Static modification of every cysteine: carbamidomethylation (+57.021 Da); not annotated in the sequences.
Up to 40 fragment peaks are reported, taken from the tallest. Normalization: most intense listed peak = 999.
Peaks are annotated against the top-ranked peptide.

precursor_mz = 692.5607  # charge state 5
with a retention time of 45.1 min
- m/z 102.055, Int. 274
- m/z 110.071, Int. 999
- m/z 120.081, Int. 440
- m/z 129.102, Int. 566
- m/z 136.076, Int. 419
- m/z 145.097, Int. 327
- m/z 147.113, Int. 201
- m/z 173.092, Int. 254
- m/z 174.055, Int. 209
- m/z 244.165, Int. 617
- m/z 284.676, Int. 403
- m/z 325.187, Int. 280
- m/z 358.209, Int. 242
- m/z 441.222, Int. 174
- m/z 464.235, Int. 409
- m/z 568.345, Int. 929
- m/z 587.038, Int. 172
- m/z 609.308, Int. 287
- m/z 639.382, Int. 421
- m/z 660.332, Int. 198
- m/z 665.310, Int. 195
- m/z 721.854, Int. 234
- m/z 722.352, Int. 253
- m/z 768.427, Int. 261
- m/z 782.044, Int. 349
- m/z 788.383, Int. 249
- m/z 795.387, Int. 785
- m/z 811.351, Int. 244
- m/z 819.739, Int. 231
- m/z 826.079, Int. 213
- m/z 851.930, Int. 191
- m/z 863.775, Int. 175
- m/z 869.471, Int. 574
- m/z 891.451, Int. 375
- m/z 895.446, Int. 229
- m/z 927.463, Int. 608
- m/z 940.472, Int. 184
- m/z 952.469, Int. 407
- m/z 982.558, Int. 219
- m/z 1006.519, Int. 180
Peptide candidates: no confident match
Observed mass: 3457.767 Da

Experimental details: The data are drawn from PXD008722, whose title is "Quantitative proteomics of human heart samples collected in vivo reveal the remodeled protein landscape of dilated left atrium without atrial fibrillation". The sample under study is from Homo sapiens. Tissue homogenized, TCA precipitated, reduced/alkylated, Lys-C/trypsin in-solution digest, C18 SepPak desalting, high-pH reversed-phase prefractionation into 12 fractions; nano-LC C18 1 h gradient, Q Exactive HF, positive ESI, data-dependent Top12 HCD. Experimental condition: material: right atrium biopsy; clinical group: mitral valve regurgitation; fraction: 5. The proteins had been digested by trypsin. Fragmentation used: HCD.